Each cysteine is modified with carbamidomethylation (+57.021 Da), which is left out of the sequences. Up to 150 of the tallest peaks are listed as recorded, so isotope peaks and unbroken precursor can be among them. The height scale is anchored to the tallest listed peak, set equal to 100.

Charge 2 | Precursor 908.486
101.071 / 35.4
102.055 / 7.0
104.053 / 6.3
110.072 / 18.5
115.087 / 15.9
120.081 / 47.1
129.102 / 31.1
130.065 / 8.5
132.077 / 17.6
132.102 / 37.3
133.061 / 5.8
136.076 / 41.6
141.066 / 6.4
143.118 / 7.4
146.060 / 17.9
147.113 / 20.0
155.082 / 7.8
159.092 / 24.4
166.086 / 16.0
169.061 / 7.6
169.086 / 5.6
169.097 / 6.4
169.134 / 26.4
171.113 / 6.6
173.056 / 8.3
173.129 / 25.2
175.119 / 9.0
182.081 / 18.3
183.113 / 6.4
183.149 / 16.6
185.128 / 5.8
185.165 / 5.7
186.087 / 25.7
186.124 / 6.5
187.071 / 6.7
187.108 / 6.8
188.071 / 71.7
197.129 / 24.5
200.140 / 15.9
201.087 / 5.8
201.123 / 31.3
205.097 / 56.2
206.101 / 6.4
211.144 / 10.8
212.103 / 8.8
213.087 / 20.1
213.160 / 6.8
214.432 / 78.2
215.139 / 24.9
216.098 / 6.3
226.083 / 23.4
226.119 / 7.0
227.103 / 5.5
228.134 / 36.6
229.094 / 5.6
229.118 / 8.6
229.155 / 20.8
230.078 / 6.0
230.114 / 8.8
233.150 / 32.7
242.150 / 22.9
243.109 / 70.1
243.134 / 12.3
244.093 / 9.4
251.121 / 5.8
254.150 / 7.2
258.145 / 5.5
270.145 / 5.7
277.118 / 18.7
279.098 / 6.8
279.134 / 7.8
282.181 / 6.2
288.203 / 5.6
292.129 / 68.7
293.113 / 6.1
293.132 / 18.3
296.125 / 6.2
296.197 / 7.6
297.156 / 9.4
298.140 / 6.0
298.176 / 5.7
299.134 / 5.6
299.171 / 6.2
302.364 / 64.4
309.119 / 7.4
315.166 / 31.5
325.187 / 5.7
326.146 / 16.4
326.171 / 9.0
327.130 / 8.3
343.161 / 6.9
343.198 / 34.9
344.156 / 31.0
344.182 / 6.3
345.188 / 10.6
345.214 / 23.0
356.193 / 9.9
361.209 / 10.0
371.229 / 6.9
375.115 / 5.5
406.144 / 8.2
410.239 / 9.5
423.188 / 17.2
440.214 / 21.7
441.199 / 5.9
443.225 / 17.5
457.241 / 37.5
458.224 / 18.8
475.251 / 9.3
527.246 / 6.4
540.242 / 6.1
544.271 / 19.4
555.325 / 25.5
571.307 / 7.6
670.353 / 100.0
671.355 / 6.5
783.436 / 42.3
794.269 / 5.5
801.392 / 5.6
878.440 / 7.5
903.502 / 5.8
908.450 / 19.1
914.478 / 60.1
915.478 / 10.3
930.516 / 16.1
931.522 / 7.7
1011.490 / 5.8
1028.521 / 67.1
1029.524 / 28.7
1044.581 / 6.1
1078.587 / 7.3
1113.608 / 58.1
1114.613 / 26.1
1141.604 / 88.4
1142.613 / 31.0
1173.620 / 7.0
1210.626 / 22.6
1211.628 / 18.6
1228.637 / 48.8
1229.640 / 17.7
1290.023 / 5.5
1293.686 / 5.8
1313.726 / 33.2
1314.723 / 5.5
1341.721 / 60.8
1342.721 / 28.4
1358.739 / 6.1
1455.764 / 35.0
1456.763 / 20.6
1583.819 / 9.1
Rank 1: RTSPIDIMNISINQTL (firm)
Modifications: none
Elemental formula: C77H134N22O26S
Share of listed intensity explained: 44%
Cleavages seen: 12 of 15
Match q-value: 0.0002
Measured neutral mass: 1814.957 Da
Stretches of unproven order: R1-S3, P4-I5
Assignments:
m/z 132.102: y1
m/z 233.150: y2
m/z 361.209: y3
m/z 475.251: y4
m/z 345.188: b3
m/z 555.325: b5
m/z 670.353: b6
m/z 783.436: b7
m/z 914.478: b8
m/z 1028.521: b9
m/z 1141.604: b10
m/z 571.307: b10^2
m/z 1228.637: b11
m/z 1341.721: b12
m/z 1455.764: b13
m/z 1583.819: b14
m/z 215.139: y2-H2O
m/z 343.198: y3-H2O
m/z 344.182: y3-NH3
m/z 457.241: y4-H2O
m/z 458.224: y4-NH3
m/z 1011.490: b9-NH3
m/z 1210.626: b11-H2O
m/z 1113.608: a10
m/z 1313.726: a12
m/z 297.156: NIS-H2O internal
m/z 298.176: SPI internal
m/z 315.166: NIS internal
m/z 326.146: NQT-H2O internal
m/z 326.171: PID internal
m/z 344.156: NQT internal
m/z 356.193: INQ internal
m/z 443.225: SINQ internal
m/z 101.071: imm. Q
m/z 104.053: imm. M
m/z 671.355: b6 13C
m/z 915.478: b8 13C
m/z 1029.524: b9 13C
m/z 1114.613: a10 13C
m/z 1142.613: b10 13C
m/z 1211.628: b11-H2O 13C
m/z 1229.640: b11 13C
m/z 1314.723: a12 13C
m/z 1342.721: b12 13C
m/z 1456.763: b13 13C

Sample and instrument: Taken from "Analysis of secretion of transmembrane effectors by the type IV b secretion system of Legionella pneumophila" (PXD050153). The sample analysed here came from Legionella pneumophila. Protease: trypsin. Acquisition details: instrument Q Exactive, fragmentation HCD.